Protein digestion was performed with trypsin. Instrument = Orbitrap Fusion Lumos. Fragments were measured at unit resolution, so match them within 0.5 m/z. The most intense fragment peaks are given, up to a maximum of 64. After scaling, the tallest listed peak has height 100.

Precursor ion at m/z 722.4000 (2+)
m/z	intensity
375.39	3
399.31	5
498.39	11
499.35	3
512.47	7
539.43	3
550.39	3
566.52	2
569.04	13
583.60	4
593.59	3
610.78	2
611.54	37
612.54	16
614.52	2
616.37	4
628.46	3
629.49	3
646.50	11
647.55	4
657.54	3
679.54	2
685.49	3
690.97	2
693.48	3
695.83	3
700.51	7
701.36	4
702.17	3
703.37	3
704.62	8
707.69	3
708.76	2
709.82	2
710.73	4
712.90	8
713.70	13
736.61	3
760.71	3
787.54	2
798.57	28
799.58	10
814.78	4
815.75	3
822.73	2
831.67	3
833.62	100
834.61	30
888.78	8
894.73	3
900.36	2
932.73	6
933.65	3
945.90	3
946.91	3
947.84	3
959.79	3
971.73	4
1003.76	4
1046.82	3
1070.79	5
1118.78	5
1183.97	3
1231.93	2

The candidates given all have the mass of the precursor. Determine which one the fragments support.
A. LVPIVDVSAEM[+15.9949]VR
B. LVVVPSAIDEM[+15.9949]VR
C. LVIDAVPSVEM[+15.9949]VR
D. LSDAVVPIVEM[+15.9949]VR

It is C, LVIDAVPSVEM[+15.9949]VR. Match counts for b and y ions: 6 for A, 5 for B, 12 for C and 2 for D.

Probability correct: 0.98
Labelled peaks:
mz,ion
512.47,b5+
550.39,y4+
583.60,a6+
593.59,b6-H2O+
611.54,b6+
612.54,b6+ isotope
713.70,precursor-H2O++
736.61,y6+
833.62,y7+
834.61,y7+ isotope
894.73,b9+
932.73,y8+
933.65,y8+ isotope
1003.76,y9+
1118.78,y10+